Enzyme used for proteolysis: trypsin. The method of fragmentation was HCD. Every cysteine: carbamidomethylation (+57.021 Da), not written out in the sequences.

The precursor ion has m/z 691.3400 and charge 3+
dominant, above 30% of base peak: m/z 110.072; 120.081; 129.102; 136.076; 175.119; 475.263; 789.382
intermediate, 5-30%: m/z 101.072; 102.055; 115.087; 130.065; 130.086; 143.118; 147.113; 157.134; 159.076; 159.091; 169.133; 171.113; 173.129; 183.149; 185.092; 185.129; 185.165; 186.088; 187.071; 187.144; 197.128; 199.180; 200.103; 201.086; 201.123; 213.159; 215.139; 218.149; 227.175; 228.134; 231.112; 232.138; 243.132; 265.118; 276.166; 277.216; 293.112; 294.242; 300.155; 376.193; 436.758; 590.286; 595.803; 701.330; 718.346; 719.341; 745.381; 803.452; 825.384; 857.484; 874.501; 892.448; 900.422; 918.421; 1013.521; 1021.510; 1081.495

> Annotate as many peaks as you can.
  175.12 y1 +R
  232.14 y2 +G
  376.19 y4 +GS
  475.26 y5 +V
  590.29 y6 +D
  718.35 y7 +Q
  789.38 y8 +A
  918.42 y9 +E
  1081.50 y10 +Y
  213.16 b2 +VL
  745.38 b8
  892.45 b9 +F
  701.33 y7-NH3
  900.42 y9-H2O
  185.17 a2
  157.13 internal-LA-CO
  159.08 internal-EG-CO
  185.13 internal-LA
  187.07 internal-EG
  200.10 internal-AQ
  201.09 internal-AE
  265.12 internal-YE-CO
  293.11 internal-YE
  101.07 Imm-Q
  102.06 Imm-E
  120.08 Imm-F
  136.08 Imm-Y

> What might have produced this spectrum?
VLAEGGFAFVYEAQDVGSGR (prob. 99%)

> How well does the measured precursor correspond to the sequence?
Expected m/z 691.3410; deviation -1.4 ppm.